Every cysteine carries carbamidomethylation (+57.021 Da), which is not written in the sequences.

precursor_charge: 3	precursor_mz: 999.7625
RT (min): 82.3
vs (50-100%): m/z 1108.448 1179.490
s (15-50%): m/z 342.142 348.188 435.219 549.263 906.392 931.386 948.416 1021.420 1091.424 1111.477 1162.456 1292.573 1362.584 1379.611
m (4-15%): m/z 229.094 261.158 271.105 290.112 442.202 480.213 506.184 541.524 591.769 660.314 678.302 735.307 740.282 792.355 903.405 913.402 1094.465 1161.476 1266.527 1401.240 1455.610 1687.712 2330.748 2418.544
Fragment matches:
261.16  y2+
348.19  y3+
435.22  y4+
549.26  y5+
678.30  y6+
792.36  y7+
906.39  y8+
1021.42  y9+
1108.45  y10+
1179.49  y11+
1292.57  y12+
1379.61  y13+
735.31  b7+
948.42  b9+
1111.48  b10+
1455.61  b14+
1091.42  y10-NH3+
1161.48  y11-H2O+
1162.46  y11-NH3+
1362.58  y13-NH3+
271.11  b3-H2O+
342.14  b4-H2O+
931.39  b9-NH3+
1094.47  b10-NH3+
1266.53  b12-NH3+
1687.71  b16-H2O+
229.09  int. NN
442.20  int. NNNV
Candidates, best first:
1. NSSAFNNNVYATDGYSLASDNNENSSNK: confident, 99%
Formula: C122H181N37O52; Calculated monoisotopic mass: 2996.2656 Da; Error: +0.0 ppm; Share of listed intensity explained: 86%; Cleavages seen: 16 of 27; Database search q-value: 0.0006; Stretches of unproven order: N1-N7, N8-V9, A11-G14, N27-K28

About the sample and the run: This sample is of Saccharomyces cerevisiae origin. Conditions of this sample: treatment: anti-FLAG pull-down (bait Xrn1-FLAG); extract: SDS-PAGE in-gel tryptic digest. The enzyme used for digestion was trypsin. Mass spectrometer: Q Exactive. Fragmentation method: HCD.